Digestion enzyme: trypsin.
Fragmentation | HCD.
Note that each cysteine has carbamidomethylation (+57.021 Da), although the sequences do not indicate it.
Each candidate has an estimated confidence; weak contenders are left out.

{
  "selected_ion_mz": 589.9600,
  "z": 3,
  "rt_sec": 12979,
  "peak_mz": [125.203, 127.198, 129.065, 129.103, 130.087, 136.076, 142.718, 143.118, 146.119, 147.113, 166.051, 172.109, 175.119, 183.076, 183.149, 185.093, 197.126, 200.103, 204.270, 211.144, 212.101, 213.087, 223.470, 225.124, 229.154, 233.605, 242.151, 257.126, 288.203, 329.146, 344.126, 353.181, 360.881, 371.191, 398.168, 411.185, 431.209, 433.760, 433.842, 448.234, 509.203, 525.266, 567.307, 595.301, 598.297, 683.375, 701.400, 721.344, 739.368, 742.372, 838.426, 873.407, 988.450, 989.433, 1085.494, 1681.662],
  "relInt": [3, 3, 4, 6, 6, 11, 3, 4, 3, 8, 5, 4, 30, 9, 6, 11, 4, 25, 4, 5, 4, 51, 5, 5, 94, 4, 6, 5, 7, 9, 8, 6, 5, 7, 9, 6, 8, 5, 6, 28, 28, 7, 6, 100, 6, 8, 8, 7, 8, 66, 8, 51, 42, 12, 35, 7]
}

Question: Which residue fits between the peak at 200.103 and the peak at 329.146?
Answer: Gap of 129.043 observed, consistent with residue mass 129.043 for glutamate (E).

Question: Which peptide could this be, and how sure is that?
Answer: AQELGLAPDMFFCLR [0.99]

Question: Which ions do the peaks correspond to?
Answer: 172.11 is a2, 175.12 is y1, 183.08 is b2-NH3, 185.09 is int(PD-CO), 200.10 is b2, 213.09 is int(PD), 242.15 is int(GLA), 288.20 is y2, 329.15 is b3, 344.13 is int(PDM), 353.18 is int(QEL-H2O), 371.19 is int(QEL), 431.21 is y3-NH3, 448.23 is y3, 595.30 is y4, 683.38 is b7, 742.37 is y5, 873.41 is y6, 988.45 is y7, 1085.49 is y8

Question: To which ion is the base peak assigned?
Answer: m/z 595.301 is y4: the last 4 residues (FCLR), charge 1+.

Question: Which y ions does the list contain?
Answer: y1, y2, y3, y4, y5, y6, y7 and y8.

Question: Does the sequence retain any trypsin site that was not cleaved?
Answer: No missed cleavages.